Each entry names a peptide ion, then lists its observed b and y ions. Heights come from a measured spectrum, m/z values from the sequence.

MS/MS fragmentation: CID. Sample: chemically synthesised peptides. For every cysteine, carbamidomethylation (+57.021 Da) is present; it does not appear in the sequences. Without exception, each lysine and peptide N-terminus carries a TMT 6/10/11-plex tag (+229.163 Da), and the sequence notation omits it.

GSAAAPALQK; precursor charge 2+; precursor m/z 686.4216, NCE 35
287.192 <4.0> b1
374.224 <10.0> b2
376.276 <26.0> y1
393.258 <2.0> y5^2
445.261 <20.0> b3
464.295 <1.0> y7^2
499.813 <2.0> y8^2
504.334 <16.0> y2
516.298 <46.0> b4
543.329 <2.0> y9^2
587.335 <85.0> b5
617.418 <11.0> y3
755.425 <11.0> b7
785.508 <100.0> y5
856.545 <28.0> y6
868.509 <15.0> b8
927.582 <15.0> y7
996.568 <16.0> b9
998.620 <12.0> y8
1085.652 <6.0> y9

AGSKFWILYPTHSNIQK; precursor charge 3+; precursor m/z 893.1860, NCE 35
301.207 <3.0> b1
358.229 <1.0> b2
376.276 <12.0> y1
401.763 <2.0> b4^2
475.297 <5.0> b5^2
478.280 <2.0> y6^2
504.334 <9.0> y2
568.337 <31.0> b6^2
577.330 <24.0> y8^2
617.418 <37.0> y3
624.879 <48.0> b7^2
658.862 <19.0> y9^2
681.421 <53.0> b8^2
715.404 <11.0> y10^2
731.461 <15.0> y4
762.953 <98.0> b9^2
771.946 <13.0> y11^2
802.519 <9.0> b4
811.479 <14.0> b10^2
818.493 <54.0> y5
862.003 <100.0> b11^2
864.985 <26.0> y12^2
930.532 <2.0> b12^2
938.520 <3.0> y13^2
949.587 <4.0> b5
955.552 <11.0> y6
974.048 <4.0> b13^2
1031.070 <9.0> b14^2
1056.600 <8.0> y7
1087.612 <14.0> b15^2
1117.149 <6.0> y14^2
1135.666 <4.0> b6
1151.641 <13.0> b16^2
1153.653 <46.0> y8
1160.665 <5.0> y15^2
1189.175 <1.0> y16^2
1248.750 <5.0> b7
1316.716 <13.0> y9
1361.835 <11.0> b8
1429.800 <10.0> y10
1524.898 <26.0> b9
1542.884 <3.0> y11

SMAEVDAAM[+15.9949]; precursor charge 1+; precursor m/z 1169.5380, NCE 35
448.243 <4.0> b2
519.280 <6.0> b3
648.322 <28.0> b4
747.391 <28.0> b5
862.418 <95.0> b6
933.455 <54.0> b7
1004.492 <100.0> b8

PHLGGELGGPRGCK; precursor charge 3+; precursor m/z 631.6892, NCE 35
188.642 <1.0> y1^2
289.187 <1.0> b3^2
317.697 <2.0> b4^2
346.208 <2.0> b5^2
375.218 <2.0> y4^2
376.276 <12.0> y1
410.729 <13.0> b6^2
423.745 <2.0> y5^2
452.255 <5.0> y6^2
464.282 <23.0> b2
467.271 <4.0> b7^2
480.766 <6.0> y7^2
495.782 <5.0> b8^2
524.293 <6.0> b9^2
536.306 <11.0> y2
537.308 <100.0> y8^2
572.819 <2.0> b10^2
577.366 <21.0> b3
593.328 <27.0> y3
601.829 <14.0> y9^2
634.387 <2.0> b4
650.870 <10.0> b11^2
658.851 <83.0> y11^2
679.381 <2.0> b12^2
691.409 <6.0> b5
715.393 <50.0> y12^2
749.429 <2.0> y4
759.396 <7.0> b13^2
783.922 <39.0> y13^2
820.451 <35.0> b6
846.482 <4.0> y5
903.503 <2.0> y6
933.536 <8.0> b7
960.525 <5.0> y7
990.557 <6.0> b8
1047.578 <5.0> b9
1073.609 <3.0> y8
1144.631 <1.0> b10
1259.673 <1.0> y10
1316.694 <5.0> y11
1429.778 <1.0> y12
1566.837 <1.0> y13

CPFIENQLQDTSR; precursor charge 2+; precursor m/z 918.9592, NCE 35
363.199 <23.0> y3
390.201 <43.0> b1
478.226 <4.0> y4
487.254 <3.0> b2
606.284 <9.0> y5
634.322 <15.0> b3
719.368 <12.0> y6
724.362 <4.0> y12^2
747.406 <20.0> b4
847.427 <4.0> y7
876.449 <24.0> b5
961.470 <24.0> y8
990.492 <7.0> b6
1090.512 <22.0> y9
1118.550 <10.0> b7
1203.596 <10.0> y10
1231.634 <11.0> b8
1350.665 <4.0> y11
1359.693 <9.0> b9
1447.718 <100.0> y12
1474.720 <31.0> b10
1575.767 <2.0> b11
1662.799 <4.0> b12

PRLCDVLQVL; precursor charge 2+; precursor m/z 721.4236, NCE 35
436.237 <9.0> b5^2
485.771 <2.0> b6^2
542.313 <5.0> b7^2
571.381 <2.0> y5
606.342 <100.0> b8^2
655.876 <88.0> b9^2
871.466 <5.0> b5
970.534 <4.0> b6
1083.618 <9.0> b7
1211.677 <8.0> b8

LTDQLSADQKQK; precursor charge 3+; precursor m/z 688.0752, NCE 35
343.254 <5.0> b1
376.276 <10.0> y1
431.300 <4.0> y3^2
444.302 <3.0> b2
495.329 <100.0> y4^2
504.334 <6.0> y2
552.843 <7.0> y5^2
559.329 <35.0> b3
588.361 <5.0> y6^2
631.877 <8.0> y7^2
752.448 <38.0> y9^2
779.946 <8.0> b10^2
800.472 <7.0> b5
809.962 <5.0> y10^2
843.975 <8.0> b11^2
860.486 <23.0> y11^2
861.592 <4.0> y3
887.504 <2.0> b6
958.541 <3.0> b7
989.651 <4.0> y4
1073.568 <37.0> b8
1104.678 <1.0> y5
1175.715 <1.0> y6
1201.626 <2.0> b9
1262.747 <1.0> y7